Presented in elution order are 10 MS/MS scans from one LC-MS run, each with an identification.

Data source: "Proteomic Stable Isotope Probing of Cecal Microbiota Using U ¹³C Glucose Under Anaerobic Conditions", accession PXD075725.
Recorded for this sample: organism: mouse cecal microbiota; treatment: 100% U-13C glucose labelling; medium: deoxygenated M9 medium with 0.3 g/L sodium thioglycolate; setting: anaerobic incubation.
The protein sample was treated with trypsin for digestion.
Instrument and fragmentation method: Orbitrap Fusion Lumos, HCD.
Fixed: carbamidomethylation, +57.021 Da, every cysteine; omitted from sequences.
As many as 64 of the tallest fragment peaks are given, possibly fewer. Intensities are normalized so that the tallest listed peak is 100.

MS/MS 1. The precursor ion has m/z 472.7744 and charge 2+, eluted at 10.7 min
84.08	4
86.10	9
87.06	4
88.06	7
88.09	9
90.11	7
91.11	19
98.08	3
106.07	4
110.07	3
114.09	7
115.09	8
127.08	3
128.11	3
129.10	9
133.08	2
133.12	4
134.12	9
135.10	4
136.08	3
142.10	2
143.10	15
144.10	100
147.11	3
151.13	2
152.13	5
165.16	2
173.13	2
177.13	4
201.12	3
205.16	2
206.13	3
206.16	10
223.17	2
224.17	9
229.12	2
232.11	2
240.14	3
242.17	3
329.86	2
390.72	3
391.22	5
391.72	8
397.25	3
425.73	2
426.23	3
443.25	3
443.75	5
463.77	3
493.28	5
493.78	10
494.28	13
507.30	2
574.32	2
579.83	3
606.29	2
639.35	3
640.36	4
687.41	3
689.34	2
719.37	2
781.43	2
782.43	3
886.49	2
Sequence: EKIEALGGK
Estimated confidence: strong
Mods: none | Molecular formula: C41H73N11O14 | Calculated monoisotopic mass: 943.5338 Da | Matched intensity: 10% | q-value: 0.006 | Residues the ladder does not order: E1-K2, E4-G8
Assignments:
147.11  y1 +K
574.32  y6
687.41  y7 +I
129.10  y1-H2O
240.14  b2-H2O
390.72  b8-H2O++
463.77  precursor-H2O++
84.08  K-NH3 immonium
86.10  L/I immonium

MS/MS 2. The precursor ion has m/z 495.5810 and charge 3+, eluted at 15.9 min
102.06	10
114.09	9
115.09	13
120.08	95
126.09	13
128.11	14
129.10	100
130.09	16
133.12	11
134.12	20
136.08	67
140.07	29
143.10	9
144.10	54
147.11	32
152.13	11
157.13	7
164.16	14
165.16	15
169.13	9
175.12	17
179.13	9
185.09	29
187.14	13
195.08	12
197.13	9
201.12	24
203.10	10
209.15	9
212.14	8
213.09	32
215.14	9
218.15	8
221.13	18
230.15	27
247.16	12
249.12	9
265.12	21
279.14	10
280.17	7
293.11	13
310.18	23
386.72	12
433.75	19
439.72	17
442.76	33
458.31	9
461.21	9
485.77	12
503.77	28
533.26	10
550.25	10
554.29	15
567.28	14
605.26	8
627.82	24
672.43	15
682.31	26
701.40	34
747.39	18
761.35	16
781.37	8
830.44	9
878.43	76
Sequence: ETFTKPVDQEYK
Estimated confidence: very strong
Mods: none | Molecular formula: C67H101N15O23 | Calculated monoisotopic mass: 1483.7195 Da | Matched intensity: 47% | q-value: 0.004 | Residues the ladder does not order: E1-T2, Q9-E10
Assignments:
147.11  y1 +K
310.18  y2 +Y
567.28  y4 +QE
682.31  y5 +D
781.37  y6 +V
878.43  y7 +P
439.72  y7++
503.77  y8++ +K
554.29  y9++ +T
627.82  y10++ +F
129.10  y1-H2O
130.09  y1-NH3
550.25  y4-NH3
213.09  b2-H2O
461.21  b4-H2O
102.06  a1
203.10  a2
120.08  F immonium
136.08  Y immonium

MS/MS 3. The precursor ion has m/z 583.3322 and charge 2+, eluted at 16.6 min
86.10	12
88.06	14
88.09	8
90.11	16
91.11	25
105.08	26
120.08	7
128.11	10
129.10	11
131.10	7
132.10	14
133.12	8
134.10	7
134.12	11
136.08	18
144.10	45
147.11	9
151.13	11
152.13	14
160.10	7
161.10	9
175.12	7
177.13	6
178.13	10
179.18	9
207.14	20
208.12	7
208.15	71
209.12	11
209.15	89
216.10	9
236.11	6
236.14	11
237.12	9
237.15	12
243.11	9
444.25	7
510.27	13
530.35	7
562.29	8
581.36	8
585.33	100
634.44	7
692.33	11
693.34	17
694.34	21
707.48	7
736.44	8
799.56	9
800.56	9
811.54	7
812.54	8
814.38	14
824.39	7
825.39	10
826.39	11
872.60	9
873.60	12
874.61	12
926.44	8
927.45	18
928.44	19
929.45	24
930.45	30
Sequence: NTTIIIPEHK
Estimated confidence: strong
Mods: none | Molecular formula: C52H88N14O16 | Calculated monoisotopic mass: 1164.6503 Da | Matched intensity: 6% | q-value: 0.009 | Residues the ladder does not order: N1-T2, T3-I4, P7-H9
Assignments:
147.11  y1 +K
510.27  y4 +PEH
736.44  y6 +II
216.10  b2 +NT
129.10  y1-H2O
86.10  L/I immonium

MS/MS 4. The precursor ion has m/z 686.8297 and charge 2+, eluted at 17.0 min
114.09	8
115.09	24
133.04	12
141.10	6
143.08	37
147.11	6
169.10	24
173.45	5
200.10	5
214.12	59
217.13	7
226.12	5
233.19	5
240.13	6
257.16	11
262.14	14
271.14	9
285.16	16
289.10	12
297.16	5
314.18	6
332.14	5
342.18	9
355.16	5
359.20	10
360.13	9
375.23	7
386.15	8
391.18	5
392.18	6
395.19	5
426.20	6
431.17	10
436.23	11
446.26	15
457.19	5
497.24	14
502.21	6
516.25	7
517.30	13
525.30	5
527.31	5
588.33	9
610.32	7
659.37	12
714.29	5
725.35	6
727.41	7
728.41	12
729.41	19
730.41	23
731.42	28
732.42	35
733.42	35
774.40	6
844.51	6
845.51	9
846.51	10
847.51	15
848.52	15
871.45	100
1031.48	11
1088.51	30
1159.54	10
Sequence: AAAAGCPDAAAAIDK
Estimated confidence: very strong
Mods: only the fixed ones | Molecular formula: C56H93N17O21S | Calculated monoisotopic mass: 1371.6453 Da | Matched intensity: 59% | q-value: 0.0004 | Residues the ladder does not order: none
Assignments:
147.11  y1 +K
262.14  y2 +D
375.23  y3 +I
446.26  y4 +A
517.30  y5 +A
588.33  y6 +A
659.37  y7 +A
774.40  y8 +D
871.45  y9 +P
436.23  y9++
1031.48  y10 +C
516.25  y10++
1088.51  y11 +G
1159.54  y12 +A
143.08  b2 +AA
214.12  b3 +A
285.16  b4 +A
342.18  b5 +G
502.21  b6 +C
714.29  b8 +PD
115.09  a2
257.16  a4
314.18  a5
200.10  int. AAG
271.14  int. AAAG
289.10  int. AGC
355.16  int. PDAA
360.13  int. AAGC
386.15  int. AGCP
426.20  int. PDAAA
497.24  int. PDAAAA
133.04  C(cam) immonium

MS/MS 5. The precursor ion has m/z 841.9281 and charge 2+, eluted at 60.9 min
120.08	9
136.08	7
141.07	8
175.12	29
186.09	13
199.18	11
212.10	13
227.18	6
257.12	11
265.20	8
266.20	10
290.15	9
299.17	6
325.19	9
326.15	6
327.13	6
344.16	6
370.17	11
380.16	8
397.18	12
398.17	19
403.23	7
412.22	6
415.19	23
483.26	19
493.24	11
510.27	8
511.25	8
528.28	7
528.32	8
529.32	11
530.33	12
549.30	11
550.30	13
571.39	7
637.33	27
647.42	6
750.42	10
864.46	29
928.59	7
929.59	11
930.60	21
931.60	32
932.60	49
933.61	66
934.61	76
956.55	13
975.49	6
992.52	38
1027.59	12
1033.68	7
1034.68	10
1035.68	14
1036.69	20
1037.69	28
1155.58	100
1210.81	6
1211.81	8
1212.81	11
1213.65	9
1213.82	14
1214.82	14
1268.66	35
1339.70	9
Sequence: GTANAIYQNISFIDR
Estimated confidence: very strong
Mods: none | Molecular formula: C74H115N21O24 | Calculated monoisotopic mass: 1681.8424 Da | Matched intensity: 45% | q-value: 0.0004 | Residues the ladder does not order: G1-N4
Assignments:
175.12  y1 +R
290.15  y2 +D
403.23  y3 +I
550.30  y4 +F
637.33  y5 +S
750.42  y6 +I
864.46  y7 +N
992.52  y8 +Q
1155.58  y9 +Y
1268.66  y10 +I
1339.70  y11 +A
344.16  b4
415.19  b5 +A
528.28  b6 +I
975.49  y8-NH3
141.07  b2-H2O
212.10  b3-H2O
326.15  b4-H2O
327.13  b4-NH3
397.18  b5-H2O
398.17  b5-NH3
510.27  b6-H2O
511.25  b6-NH3
186.09  int. AN
257.12  int. ANA
299.17  int. NAI
120.08  F immonium
136.08  Y immonium

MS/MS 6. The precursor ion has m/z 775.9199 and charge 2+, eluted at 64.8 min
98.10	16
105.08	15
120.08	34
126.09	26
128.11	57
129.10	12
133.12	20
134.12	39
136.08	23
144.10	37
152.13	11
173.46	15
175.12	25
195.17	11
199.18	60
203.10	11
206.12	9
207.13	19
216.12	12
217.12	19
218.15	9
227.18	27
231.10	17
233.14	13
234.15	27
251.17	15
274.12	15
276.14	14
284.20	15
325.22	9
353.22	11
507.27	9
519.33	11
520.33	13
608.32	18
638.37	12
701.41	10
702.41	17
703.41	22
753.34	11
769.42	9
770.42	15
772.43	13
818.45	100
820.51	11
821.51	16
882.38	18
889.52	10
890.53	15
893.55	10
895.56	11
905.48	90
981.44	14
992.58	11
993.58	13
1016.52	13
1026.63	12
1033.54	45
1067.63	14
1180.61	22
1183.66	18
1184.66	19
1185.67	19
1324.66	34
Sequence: LLGSFQSPITNFAR
Estimated confidence: very strong
Mods: none | Molecular formula: C71H111N19O20 | Calculated monoisotopic mass: 1549.8253 Da | Matched intensity: 38% | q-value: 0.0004 | Residues the ladder does not order: P8-I9, N11-A13
Assignments:
175.12  y1 +R
507.27  y4 +NFA
608.32  y5 +T
818.45  y7 +PI
905.48  y8 +S
1033.54  y9 +Q
1180.61  y10 +F
1324.66  y12 +GS
227.18  b2 +LL
284.20  b3 +G
1016.52  y9-NH3
353.22  b4-H2O
199.18  a2
120.08  F immonium

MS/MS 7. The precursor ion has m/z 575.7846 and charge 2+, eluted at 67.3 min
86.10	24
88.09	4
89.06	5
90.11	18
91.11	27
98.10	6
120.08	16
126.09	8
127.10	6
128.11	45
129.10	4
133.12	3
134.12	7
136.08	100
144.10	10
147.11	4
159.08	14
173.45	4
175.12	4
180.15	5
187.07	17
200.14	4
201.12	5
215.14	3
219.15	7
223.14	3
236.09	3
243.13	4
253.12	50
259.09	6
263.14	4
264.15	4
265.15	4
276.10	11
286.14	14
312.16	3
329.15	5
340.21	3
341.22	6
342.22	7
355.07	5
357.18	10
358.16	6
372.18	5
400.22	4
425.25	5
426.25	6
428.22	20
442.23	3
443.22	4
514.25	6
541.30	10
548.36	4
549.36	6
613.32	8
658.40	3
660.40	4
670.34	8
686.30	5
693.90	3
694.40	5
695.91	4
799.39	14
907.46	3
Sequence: DAVAAIEEVYA
Estimated confidence: very strong
Mods: none | Molecular formula: C51H79N11O19 | Calculated monoisotopic mass: 1149.5554 Da | Matched intensity: 50% | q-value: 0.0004 | Residues the ladder does not order: D1-A2, Y10-A11
Assignments:
253.12  y2 +YA
187.07  b2 +DA
286.14  b3 +V
357.18  b4 +A
428.22  b5 +A
541.30  b6 +I
670.34  b7 +E
799.39  b8 +E
159.08  a2
400.22  a5
215.14  int. IE-CO
243.13  int. IE
259.09  int. EE
263.14  int. VY
358.16  int. EEV
372.18  int. IEE
443.22  int. AIEE
86.10  L/I immonium
136.08  Y immonium

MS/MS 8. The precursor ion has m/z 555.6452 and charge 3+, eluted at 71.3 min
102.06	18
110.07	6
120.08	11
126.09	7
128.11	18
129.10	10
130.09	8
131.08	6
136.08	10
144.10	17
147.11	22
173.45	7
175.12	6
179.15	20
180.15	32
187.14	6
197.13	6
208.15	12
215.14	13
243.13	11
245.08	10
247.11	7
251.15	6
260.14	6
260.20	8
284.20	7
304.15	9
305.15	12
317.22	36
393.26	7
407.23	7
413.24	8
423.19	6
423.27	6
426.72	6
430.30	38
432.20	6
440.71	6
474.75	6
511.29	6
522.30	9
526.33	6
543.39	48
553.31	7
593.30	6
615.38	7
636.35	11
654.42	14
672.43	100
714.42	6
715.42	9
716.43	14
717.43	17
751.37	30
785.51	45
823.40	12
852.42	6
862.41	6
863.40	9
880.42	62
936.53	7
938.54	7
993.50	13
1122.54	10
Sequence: GTLHLNDELEILGIK
Estimated confidence: very strong
Mods: none | Molecular formula: C74H125N19O24 | Calculated monoisotopic mass: 1663.9145 Da | Matched intensity: 66% | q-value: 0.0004 | Residues the ladder does not order: G1-L5
Assignments:
147.11  y1 +K
260.20  y2 +I
317.22  y3 +G
430.30  y4 +L
543.39  y5 +I
672.43  y6 +E
785.51  y7 +L
393.26  y7++
522.30  b5
636.35  b6 +N
751.37  b7 +D
880.42  b8 +E
440.71  b8++
993.50  b9 +L
1122.54  b10 +E
129.10  y1-H2O
130.09  y1-NH3
654.42  y6-H2O
862.41  b8-H2O
863.40  b8-NH3
432.20  b8-NH3++
131.08  a2
852.42  a8
187.14  int. TL-CO
197.13  int. TL-H2O
215.14  int. TL
243.13  int. EL
245.08  int. DE
251.15  int. LH
284.20  int. ILG
413.24  int. EILG
102.06  E immonium
110.07  H immonium

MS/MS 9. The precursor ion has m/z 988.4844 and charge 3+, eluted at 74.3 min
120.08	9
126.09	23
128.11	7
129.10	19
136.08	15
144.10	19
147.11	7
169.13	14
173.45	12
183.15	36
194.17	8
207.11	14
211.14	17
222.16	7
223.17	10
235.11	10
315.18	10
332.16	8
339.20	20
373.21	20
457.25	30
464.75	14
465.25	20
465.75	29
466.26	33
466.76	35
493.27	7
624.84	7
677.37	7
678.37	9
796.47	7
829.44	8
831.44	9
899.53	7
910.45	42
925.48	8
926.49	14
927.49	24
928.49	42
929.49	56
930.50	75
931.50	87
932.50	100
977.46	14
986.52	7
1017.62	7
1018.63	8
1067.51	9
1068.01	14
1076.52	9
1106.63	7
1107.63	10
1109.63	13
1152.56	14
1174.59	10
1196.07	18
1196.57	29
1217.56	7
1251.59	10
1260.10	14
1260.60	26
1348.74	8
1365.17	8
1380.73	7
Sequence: YAPIQSGIMVTIHAYTGDQMTLDGPQR
Estimated confidence: strong
Mods: none | Molecular formula: C129H203N35O41S2 | Calculated monoisotopic mass: 2962.4317 Da | Matched intensity: 22% | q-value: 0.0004 | Residues the ladder does not order: Y1-A2, G7-I8, M9-T16, G17-L22, G24-R27
Assignments:
457.25  y4
1217.56  y11
1067.51  y19++
1152.56  y21++ +GI
1196.07  y22++ +S
1260.10  y23++ +Q
1365.17  y25++ +PI
910.45  y25+++
235.11  b2 +YA
332.16  b3 +P
1196.57  b22++
1251.59  y23-NH3++
207.11  a2
136.08  Y immonium
1068.01  y19++ isotope
1260.60  y23++ isotope

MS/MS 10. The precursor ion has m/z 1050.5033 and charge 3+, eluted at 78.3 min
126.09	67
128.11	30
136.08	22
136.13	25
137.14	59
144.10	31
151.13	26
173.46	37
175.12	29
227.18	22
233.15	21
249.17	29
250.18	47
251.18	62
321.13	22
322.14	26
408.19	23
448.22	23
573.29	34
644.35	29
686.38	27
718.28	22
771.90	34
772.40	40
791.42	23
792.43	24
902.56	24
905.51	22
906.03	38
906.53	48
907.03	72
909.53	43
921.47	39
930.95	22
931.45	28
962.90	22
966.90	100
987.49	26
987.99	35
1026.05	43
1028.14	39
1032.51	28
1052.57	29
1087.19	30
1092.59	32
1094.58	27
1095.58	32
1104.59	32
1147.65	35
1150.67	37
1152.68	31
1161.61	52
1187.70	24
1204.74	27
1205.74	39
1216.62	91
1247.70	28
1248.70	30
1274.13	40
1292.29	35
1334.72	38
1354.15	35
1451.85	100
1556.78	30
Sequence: ANGSLCDPTFILSCAPSNVICSVIFHNR
Estimated confidence: strong
Mods: only the fixed ones | Molecular formula: C135H213N39O42S3 | Calculated monoisotopic mass: 3148.4892 Da | Matched intensity: 21% | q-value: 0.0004 | Residues the ladder does not order: A1-L5, P8-I11, S13-A15, P16-I20, C21-V23, F25-N27
Assignments:
175.12  y1 +R
573.29  y4 +FHN
686.38  y5 +I
1032.51  y8 +CSV
771.90  y13++
930.95  y16++ +SCA
987.49  y17++ +L
1216.62  y21++
1274.13  y22++ +D
1354.15  y23++ +C
718.28  b7
772.40  y13++ isotope
931.45  y16++ isotope
987.99  y17++ isotope